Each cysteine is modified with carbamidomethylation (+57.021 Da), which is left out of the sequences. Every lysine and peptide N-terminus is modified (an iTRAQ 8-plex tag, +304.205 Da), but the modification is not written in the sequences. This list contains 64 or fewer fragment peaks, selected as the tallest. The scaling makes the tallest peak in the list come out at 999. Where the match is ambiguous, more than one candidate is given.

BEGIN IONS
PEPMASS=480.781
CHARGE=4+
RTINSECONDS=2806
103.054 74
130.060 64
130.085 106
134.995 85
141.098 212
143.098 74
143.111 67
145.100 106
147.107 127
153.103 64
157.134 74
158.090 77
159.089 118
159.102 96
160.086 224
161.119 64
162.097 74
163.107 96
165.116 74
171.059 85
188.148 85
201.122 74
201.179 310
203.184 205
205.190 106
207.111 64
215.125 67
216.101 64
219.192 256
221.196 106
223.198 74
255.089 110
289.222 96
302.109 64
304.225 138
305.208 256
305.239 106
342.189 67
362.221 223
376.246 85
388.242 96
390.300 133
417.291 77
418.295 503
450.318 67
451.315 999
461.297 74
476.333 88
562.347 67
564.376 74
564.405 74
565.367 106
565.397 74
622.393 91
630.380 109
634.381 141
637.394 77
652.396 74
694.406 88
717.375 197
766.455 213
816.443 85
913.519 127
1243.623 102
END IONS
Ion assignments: 451.315: y1+; 564.405: y2+; 418.295: b1+; 565.367: b2+; 652.396: b3+; 766.455: b4+; 913.519: b5+; 1243.623: b9+; 388.242: y4-NH3++; 634.381: b3-H2O+; 390.300: a1+
Assignment: LFSNFSGADLLK
Probability correct: 99%
Not ruled out: none close
Modified residues: only the fixed ones; Calculated monoisotopic mass: 1919.0978 Da; Share of listed intensity explained: 31%; Backbone bonds with an ion: 8 of 11; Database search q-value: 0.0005; Source protein: Upstream-binding protein 1 (Ubp1, Q811S7); Order not shown by the fragments: S6-D9

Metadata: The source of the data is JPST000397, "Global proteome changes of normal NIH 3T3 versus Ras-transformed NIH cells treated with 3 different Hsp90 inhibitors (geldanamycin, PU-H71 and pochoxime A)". The origin of the sample is Mus musculus. Experimental condition: material: cultured fibroblast cells; time: 24 h treatment; medium: DMEM with 10% fetal bovine serum; mixed in run: normal NIH-3T3 and Ras-transformed NIH-3T3 cells treated with vehicle (DMSO), geldanamycin, PU-H71 or pochoxime A. Protein digestion was performed with trypsin. The data come from TripleTOF 5600.